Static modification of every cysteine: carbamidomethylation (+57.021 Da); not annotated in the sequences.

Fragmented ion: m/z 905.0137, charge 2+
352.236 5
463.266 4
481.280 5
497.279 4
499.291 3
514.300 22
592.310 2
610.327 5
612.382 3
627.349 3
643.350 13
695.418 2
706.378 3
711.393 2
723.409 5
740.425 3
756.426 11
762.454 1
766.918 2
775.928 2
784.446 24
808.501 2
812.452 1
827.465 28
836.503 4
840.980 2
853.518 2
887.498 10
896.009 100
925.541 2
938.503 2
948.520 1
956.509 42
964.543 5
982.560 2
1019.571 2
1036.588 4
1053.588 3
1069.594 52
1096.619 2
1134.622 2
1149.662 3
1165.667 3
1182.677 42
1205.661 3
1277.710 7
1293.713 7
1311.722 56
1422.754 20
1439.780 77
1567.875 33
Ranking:
1. QLKQELLEAIEPLER	0.99
Modified residues: none | Theoretical neutral mass: 1808.0044 Da | Matched intensity: 91% | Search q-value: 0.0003 | Observed mass: 1808.013 Da | Residues whose order the peaks leave open: P12-R15
What each peak is: 896.009 is precursor-H2O 2+, 1439.780 is y12, 1311.722 is y11, 1069.594 is y9, 1182.677 is y10, 956.509 is y8, 1567.875 is y13, 827.465 is y7, 784.446 is y13 2+, 514.300 is y4, 1422.754 is y12-NH3, 643.350 is y5, 756.426 is y6, 1277.710 is b11-H2O, 1293.713 is y11-H2O, 481.280 is b4-NH3, 723.409 is b6-NH3, 610.327 is b5-NH3, 352.236 is b3-H2O, 964.543 is b8-H2O, 497.279 is y4-NH3, 627.349 is b5, 499.291 is LKQE internal, 1149.662 is b10-NH3, 938.503 is y8-H2O, 853.518 is b7, 775.928 is y13-NH3 2+, 840.980 is y14 2+, 711.393 is y12-H2O 2+, 982.560 is b8

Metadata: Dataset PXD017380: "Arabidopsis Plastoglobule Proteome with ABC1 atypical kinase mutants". The biological source of the sample is Arabidopsis thaliana. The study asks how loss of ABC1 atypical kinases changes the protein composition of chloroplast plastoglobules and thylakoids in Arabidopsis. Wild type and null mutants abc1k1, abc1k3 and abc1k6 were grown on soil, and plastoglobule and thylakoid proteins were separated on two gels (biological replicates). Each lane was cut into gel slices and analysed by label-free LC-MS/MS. Sample details: strain: Col-0; time: 2.5 weeks growth; medium: soil, 16 hour photoperiod. Proteins were digested with trypsin. The mass spectrometer was Q Exactive.